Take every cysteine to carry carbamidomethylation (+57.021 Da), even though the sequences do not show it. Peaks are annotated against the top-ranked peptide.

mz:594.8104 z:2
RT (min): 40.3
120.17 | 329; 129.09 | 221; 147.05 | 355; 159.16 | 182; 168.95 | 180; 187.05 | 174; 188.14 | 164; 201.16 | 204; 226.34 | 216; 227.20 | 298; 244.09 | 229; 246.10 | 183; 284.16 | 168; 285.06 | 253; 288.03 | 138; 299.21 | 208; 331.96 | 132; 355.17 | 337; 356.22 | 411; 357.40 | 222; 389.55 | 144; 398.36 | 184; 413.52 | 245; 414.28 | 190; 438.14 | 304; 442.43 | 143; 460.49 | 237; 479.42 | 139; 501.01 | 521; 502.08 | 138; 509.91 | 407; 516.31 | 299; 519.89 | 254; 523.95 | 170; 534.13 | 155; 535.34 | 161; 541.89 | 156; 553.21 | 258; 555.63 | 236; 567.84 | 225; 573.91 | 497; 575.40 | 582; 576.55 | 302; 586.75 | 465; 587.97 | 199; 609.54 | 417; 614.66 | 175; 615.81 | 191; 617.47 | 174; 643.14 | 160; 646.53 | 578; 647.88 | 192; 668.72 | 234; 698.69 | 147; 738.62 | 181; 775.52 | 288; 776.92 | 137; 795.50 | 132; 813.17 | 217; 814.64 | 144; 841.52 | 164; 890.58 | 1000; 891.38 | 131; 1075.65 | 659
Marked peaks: 147.05 y(1) +K; 460.49 y(4) +TLV; 575.40 y(5) +D; 646.53 y(6) +A; 775.52 y(7) +E; 890.58 y(8) +D; 509.91 y(9)²⁺ +Q; 1075.65 y(10) +G; 299.21 b(3) +LGQ; 414.28 b(4) +D; 442.43 y(4)-H2O; 586.75 prec-NH3²⁺; 891.38 y(8)+i
Best hit: LGQDEADTLVK (secure, 99%)
Modifications: none
Molecular formula: C50H85N13O20
Calculated monoisotopic mass: 1187.6034 Da
Error: +2.4 ppm
Matched intensity: 32%
Bond coverage: 8 of 10
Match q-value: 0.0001
Order taken from the database: T8-V10

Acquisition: Species sampled: Methylorubrum extorquens PA1. Sample details: strain: PA1; material: bacterial cells. The peptides result from digestion with trypsin. Recorded with HCD fragmentation (instrument: Orbitrap Fusion). MS2 resolution: low (0.5 m/z tolerance).